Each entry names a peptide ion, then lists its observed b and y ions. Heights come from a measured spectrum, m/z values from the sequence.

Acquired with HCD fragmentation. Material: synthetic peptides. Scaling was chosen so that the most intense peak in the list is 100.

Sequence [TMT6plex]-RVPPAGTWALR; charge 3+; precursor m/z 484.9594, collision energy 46
175.1190 (100%) "y1+"; 193.6393 (74%) "b1++"; 243.1735 (6%) "b2++"; 288.2030 (13%) "y2+"; 291.6999 (17%) "b3++"; 340.2263 (21%) "b4++"; 359.2401 (30%) "y3+"; 375.7448 (7%) "b5++"; 386.2713 (51%) "b1+"; 404.2556 (20%) "b6++";
454.7794 (19%) "b7++"; 485.3397 (7%) "b2+"; 545.3195 (32%) "y4+"; 547.8190 (8%) "b8++"; 646.3671 (8%) "y5+"; 703.3886 (42%) "y6+"; 774.4257 (43%) "y7+"; 807.5038 (11%) "b6+"; 871.4785 (47%) "y8+"; 908.5515 (15%) "b7+";
968.5312 (20%) "y9+"; 1067.5996 (6%) "y10+"

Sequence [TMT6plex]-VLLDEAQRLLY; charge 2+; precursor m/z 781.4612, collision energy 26
182.0812 (1%) "y1+"; 295.1652 (3%) "y2+"; 329.2386 (29%) "b1+"; 442.3227 (17%) "b2+"; 555.4067 (12%) "b3+"; 564.3504 (4%) "y4+"; 577.8402 (28%) "b8++"; 634.3822 (24%) "b9++"; 670.4337 (55%) "b4+"; 690.9243 (100%) "b10++";
692.4090 (4%) "y5+"; 763.4461 (21%) "y6+"; 799.4763 (22%) "b5+"; 870.5134 (8%) "b6+"; 892.4887 (54%) "y7+"; 998.5720 (4%) "b7+"; 1007.5156 (13%) "y8+"; 1120.5997 (15%) "y9+"; 1233.6837 (32%) "y10+"

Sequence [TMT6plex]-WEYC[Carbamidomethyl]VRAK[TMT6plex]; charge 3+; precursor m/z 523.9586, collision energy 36
224.1601 (1%) "y2++"; 302.2106 (4%) "y3++"; 351.7448 (14%) "y4++"; 376.2757 (75%) "y1+"; 416.2495 (21%) "b1+"; 431.7602 (4%) "y5++"; 447.3128 (100%) "y2+"; 513.2918 (79%) "y6++"; 545.2921 (91%) "b2+"; 562.2814 (25%) "b6++";
577.8131 (36%) "y7++"; 597.8000 (4%) "b7++"; 603.4139 (3%) "y3+"; 702.4824 (3%) "y4+"; 862.5130 (5%) "y5+"; 868.3861 (47%) "b4+"; 967.4545 (13%) "b5+"; 1025.5763 (6%) "y6+"; 1154.6189 (12%) "y7+"

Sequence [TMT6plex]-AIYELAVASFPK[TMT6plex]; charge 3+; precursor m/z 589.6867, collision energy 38
237.1679 (14%) "y2++"; 301.2073 (2%) "b1+"; 310.7021 (2%) "y3++"; 376.2757 (16%) "y1+"; 414.2914 (7%) "b2+"; 473.3285 (100%) "y2+"; 577.3547 (7%) "b3+"; 620.3969 (8%) "y3+"; 706.3973 (48%) "b4+"; 778.4661 (10%) "y5+";
819.4814 (28%) "b5+"; 877.5345 (2%) "y6+"; 890.5185 (44%) "b6+"; 989.5869 (5%) "b7+"; 1060.6240 (1%) "b8+"

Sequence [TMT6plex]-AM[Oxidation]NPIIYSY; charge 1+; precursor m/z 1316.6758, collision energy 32
269.1132 (3%) "y2+"; 301.2073 (32%) "b1+"; 432.1765 (2%) "y3+"; 448.2427 (30%) "b2+"; 545.2606 (3%) "y4+"; 562.2856 (72%) "b3+"; 659.3384 (32%) "b4+"; 755.3974 (15%) "y6+"; 772.4225 (100%) "b5+"; 885.5065 (77%) "b6+";
1048.5698 (27%) "b7+"; 1135.6019 (10%) "b8+"

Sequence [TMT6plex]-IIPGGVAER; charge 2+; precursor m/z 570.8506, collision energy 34
175.1190 (50%) "y1+"; 304.1616 (2%) "y2+"; 343.1850 (4%) "y7++"; 343.2543 (79%) "b1+"; 375.1987 (3%) "y3+"; 456.3383 (79%) "b2+"; 588.3100 (5%) "y6+"; 610.4125 (3%) "b4+"; 667.4340 (23%) "b5+"; 685.3628 (100%) "y7+";
766.5024 (18%) "b6+"; 798.4468 (50%) "y8+"; 837.5396 (13%) "b7+"; 966.5822 (18%) "b8+"

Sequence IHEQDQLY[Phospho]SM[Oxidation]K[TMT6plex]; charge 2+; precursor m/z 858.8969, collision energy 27
251.1503 (100%) "b2+"; 376.2757 (19%) "y1+"; 380.1928 (47%) "b3+"; 508.2514 (36%) "b4+"; 610.3431 (44%) "y3+"; 623.2784 (50%) "b5+"; 733.8254 (18%) "y9++"; 751.3369 (20%) "b6+"; 802.3549 (82%) "y10++"; 853.3728 (49%) "y4+";
864.4210 (32%) "b7+"; 1107.4507 (31%) "b8+"; 1209.5424 (26%) "y7+"; 1466.6436 (38%) "y9+"

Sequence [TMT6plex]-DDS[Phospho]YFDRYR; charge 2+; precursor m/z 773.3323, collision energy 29
175.1190 (12%) "y1+"; 338.1823 (11%) "y2+"; 345.1971 (32%) "b1+"; 460.2241 (100%) "b2+"; 494.2834 (34%) "y3+"; 543.7239 (2%) "y7++"; 686.2764 (2%) "b8++"; 1052.3811 (5%) "b6+"; 1086.4404 (13%) "y7+"